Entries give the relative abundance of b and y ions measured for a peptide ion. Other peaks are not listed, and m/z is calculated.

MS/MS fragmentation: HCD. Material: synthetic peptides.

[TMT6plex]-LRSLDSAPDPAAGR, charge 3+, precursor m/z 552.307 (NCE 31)
592.827; 100 "b9^2+" / 471.267; 74 "y5" / 407.753; 35 "b5^2+" / 841.416; 12 "y9" / 486.787; 10 "b7^2+" /
683.347; 9 "y7" / 342.177; 5 "y7^2+" / 451.269; 5 "b6^2+" / 676.872; 5 "b11^2+" / 972.568; 4 "b7" /
175.119; 3 "y1" / 236.137; 3 "y5^2+" / 535.314; 2 "b8^2+" / 586.294; 2 "y6" / 712.391; 2 "b12^2+" /
740.901; 2 "b13^2+" / 293.697; 1 "b3^2+" / 641.354; 1 "b10^2+" / 754.384; 1 "y8" / 814.498; 1 "b5" /
901.530; 1 "b6" / 1184.647; 1 "b9"

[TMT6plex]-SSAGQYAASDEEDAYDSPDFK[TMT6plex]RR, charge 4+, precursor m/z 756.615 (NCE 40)
660.351; 100 "b5" / 567.833; 41 "y7^2+" / 532.293; 31 "b4" / 475.271; 25 "b3" / 175.119; 23 "y1" /
823.415; 20 "b6" / 742.396; 19 "y10^2+" / 418.277; 15 "y4^2+" / 894.452; 9 "b7" / 404.234; 8 "b2" /
799.910; 6 "y11^2+" / 928.952; 6 "y13^2+" / 864.431; 5 "y12^2+" / 1029.982; 5 "y15^2+" / 317.202; 4 "b1" /
378.891; 4 "y7^3+" / 524.317; 4 "y6^2+" / 625.346; 4 "y8^2+" / 835.546; 4 "y4" / 706.878; 3 "y9^2+" /
965.489; 3 "b8" / 986.466; 3 "y14^2+" / 1065.500; 3 "y16^2+" / 279.187; 2 "y4^3+" / 331.220; 2 "y2" /
495.267; 2 "y10^3+" / 1101.019; 2 "y17^2+" / 1134.658; 2 "y7" / 475.790; 1 "y5^2+"

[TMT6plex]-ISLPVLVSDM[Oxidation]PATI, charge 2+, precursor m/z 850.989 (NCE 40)
739.492; 100 "b5" / 543.370; 94 "b3" / 852.576; 67 "b6" / 430.286; 56 "b2" / 343.254; 26 "b1" /
233.150; 19 "y2" / 951.644; 16 "b7" / 640.423; 14 "b4" / 1153.703; 14 "b9" / 401.239; 11 "y4" /
132.102; 3 "y1" / 1038.676; 3 "b8" / 304.187; 2 "y3"

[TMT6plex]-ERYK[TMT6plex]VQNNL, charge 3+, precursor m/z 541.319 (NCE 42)
258.161; 100 "b2^2+" / 631.885; 91 "b6^2+" / 632.372; 91 "y8^2+" / 678.377; 91 "b3" / 688.906; 91 "b7^2+" /
567.855; 82 "b5^2+" / 359.213; 73 "b1" / 132.102; 64 "y1" / 246.145; 45 "y2" / 518.321; 45 "b4^2+" /
745.928; 36 "b8^2+" / 515.314; 27 "b2" / 1107.636; 18 "y7"

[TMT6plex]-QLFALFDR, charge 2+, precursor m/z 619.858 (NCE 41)
175.119; 100 "y1" / 689.418; 66 "b4" / 358.229; 55 "b1" / 618.381; 45 "b3" / 471.313; 41 "b2" /
802.502; 21 "b5" / 881.488; 18 "y7" / 768.404; 16 "y6" / 1064.598; 12 "b7" / 621.336; 11 "y5" /
290.146; 7 "y2" / 550.298; 7 "y4" / 437.214; 6 "y3" / 949.571; 1 "b6"

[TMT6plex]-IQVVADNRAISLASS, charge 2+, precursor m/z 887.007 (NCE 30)
918.500; 100 "y9" / 855.514; 95 "b6" / 790.970; 53 "b13^2+" / 343.254; 50 "b1" / 834.486; 42 "b14^2+" /
471.313; 32 "b2" / 755.451; 27 "b12^2+" / 570.381; 26 "b3" / 669.450; 24 "b4" / 655.393; 15 "b10^2+" /
1203.633; 14 "y12" / 1430.760; 13 "y14" / 1104.564; 12 "y11" / 563.333; 11 "b8^2+" / 698.909; 11 "b11^2+" /
740.487; 9 "b5" / 1302.701; 9 "y13" / 598.851; 7 "b9^2+" / 1033.527; 5 "y10" / 193.082; 3 "y2" /
464.235; 3 "y5" / 804.457; 3 "y8" / 969.557; 2 "b7" / 1309.779; 2 "b10" / 264.119; 1 "y3" /
377.203; 1 "y4"

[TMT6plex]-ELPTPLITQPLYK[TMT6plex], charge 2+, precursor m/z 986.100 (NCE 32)
472.297; 100 "b2" / 749.476; 88 "y4" / 359.213; 62 "b1" / 1499.903; 54 "y11" / 670.397; 40 "b4" /
1301.803; 38 "y9" / 978.582; 34 "y6" / 376.276; 27 "y1" / 1222.724; 21 "b9" / 539.339; 19 "y2" /
993.618; 19 "b7" / 880.534; 18 "b6" / 1091.666; 12 "y7" / 877.534; 11 "y5" / 1094.666; 9 "b8" /
569.350; 8 "b3" / 806.997; 8 "y12^2+" / 1612.988; 8 "y12" / 651.405; 6 "y9^2+" / 1402.851; 5 "y10" /
1432.861; 5 "b11" / 1595.925; 5 "b12"

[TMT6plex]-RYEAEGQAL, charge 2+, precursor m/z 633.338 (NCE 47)
132.102; 100 "y1" / 439.732; 79 "b5^2+" / 468.243; 61 "b6^2+" / 935.478; 58 "b6" / 878.457; 46 "b5" /
386.271; 45 "b1" / 678.377; 43 "b3" / 203.139; 32 "y2" / 375.211; 24 "b4^2+" / 749.414; 19 "b4" /
1063.537; 15 "b7" / 549.335; 10 "b2" / 880.405; 7 "y8"

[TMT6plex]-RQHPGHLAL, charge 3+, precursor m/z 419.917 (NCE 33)
471.765; 100 "b6^2+" / 403.235; 11 "b5^2+" / 528.307; 7 "b7^2+" / 203.139; 6 "y2" / 132.102; 5 "y1" /
326.198; 3 "b3^2+" / 563.825; 3 "b8^2+" / 651.389; 3 "b3" / 805.463; 2 "b5"